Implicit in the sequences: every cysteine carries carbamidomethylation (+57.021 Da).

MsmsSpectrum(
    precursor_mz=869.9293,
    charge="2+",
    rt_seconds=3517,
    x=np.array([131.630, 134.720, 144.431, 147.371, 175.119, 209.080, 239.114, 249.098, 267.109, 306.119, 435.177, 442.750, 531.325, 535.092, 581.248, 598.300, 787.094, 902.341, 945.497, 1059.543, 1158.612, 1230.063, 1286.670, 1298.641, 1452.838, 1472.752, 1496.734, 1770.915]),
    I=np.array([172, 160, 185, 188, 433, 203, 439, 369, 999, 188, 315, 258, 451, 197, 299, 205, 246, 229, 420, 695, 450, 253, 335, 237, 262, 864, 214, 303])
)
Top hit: HEWQVNGLEDLKDR [confident]
Mods: none
Monoisotopic mass: 1737.8434 Da
Backbone bonds with an ion: 7 of 13
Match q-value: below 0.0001
Protein match: Cofilin 1 (cfl1, A0A8C4HUB3)
Location: 138-151
Order taken from the database: H1-E2, G7-D10, L11-D13
Peak labels:
175.119	y1
531.325	y4
945.497	y8
1059.543	y9
1158.612	y10
1286.670	y11
1472.752	y12
267.109	b2
581.248	b4
249.098	b2-H2O
435.177	b3-H2O
239.114	a2

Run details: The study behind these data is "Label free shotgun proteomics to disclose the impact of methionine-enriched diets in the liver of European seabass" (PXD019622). Derived from Dicentrarchus labrax. Experimental condition: material: liver; time: 85 days of feeding. Protein cleavage by trypsin. Spectra were acquired on Q Exactive.